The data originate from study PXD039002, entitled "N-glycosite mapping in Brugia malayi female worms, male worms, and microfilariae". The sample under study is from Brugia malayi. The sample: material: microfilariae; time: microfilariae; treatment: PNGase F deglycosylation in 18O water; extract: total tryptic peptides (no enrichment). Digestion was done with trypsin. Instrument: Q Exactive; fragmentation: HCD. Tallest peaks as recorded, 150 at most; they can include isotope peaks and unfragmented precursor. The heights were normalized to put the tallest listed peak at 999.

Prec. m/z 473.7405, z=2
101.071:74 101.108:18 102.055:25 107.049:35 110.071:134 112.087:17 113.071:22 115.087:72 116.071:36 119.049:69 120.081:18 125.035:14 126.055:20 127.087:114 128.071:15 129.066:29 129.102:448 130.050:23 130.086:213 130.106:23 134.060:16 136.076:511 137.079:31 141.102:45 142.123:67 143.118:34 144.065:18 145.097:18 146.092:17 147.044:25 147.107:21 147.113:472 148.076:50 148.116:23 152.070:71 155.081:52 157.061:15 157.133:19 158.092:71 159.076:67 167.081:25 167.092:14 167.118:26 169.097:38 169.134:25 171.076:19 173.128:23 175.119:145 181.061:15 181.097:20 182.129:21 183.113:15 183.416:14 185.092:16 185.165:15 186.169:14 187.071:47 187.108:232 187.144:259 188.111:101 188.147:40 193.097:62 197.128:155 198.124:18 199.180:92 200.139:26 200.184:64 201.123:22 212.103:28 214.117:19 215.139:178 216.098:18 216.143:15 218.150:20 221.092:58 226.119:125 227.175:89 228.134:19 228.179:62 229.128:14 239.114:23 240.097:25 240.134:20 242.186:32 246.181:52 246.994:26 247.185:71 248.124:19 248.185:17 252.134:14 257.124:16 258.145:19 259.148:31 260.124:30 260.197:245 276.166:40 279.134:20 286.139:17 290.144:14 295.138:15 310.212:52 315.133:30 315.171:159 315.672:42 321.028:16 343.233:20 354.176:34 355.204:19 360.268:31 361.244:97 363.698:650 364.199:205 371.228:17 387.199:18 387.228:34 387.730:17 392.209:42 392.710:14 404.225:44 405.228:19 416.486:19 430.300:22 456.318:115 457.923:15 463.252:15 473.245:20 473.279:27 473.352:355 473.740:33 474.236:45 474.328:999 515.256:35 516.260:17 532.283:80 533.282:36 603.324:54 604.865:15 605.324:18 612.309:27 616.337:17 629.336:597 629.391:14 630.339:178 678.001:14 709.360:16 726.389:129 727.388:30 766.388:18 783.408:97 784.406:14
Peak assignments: 363.698 = y6++, 629.336 = y5+, 136.076 = immonium Y, 364.199 = y6++ M+1, 630.339 = y5+ M+1, 315.171 = y5++, 175.119 = y1+, 726.389 = y6+, 783.408 = y7+, 532.283 = y4+, 101.071 = immonium Q, 158.092 = y1-NH3+, 193.097 = a2+, 221.092 = b2+, 404.225 = y3+, 392.209 = y7++, 315.672 = y5++ M+1, 276.166 = y2+, 533.282 = y4+ M+1, 515.256 = y4-NH3+, 354.176 = PQQ internal, 473.740 = precursor++, 137.079 = immonium Y M+1, 727.388 = y6+ M+1, 612.309 = y5-NH3+, 405.228 = y3+ M+1, 387.199 = y3-NH3+, 766.388 = y7-NH3+, 112.087 = immonium R-NH3, 516.260 = y4-NH3+ M+1, 709.360 = y6-NH3+, 784.406 = y7+ M+1, 392.710 = y7++ M+1, 252.134 = GPP internal
Possible sequences:
  YGPPQQTR, 99%
Modifications: none | Molecular formula: C41H63N13O13 | Calculated mass: 945.4668 Da | Precursor error: -0.4 ppm | Backbone bonds with an ion: 7 of 7 | Stretches of unproven order: none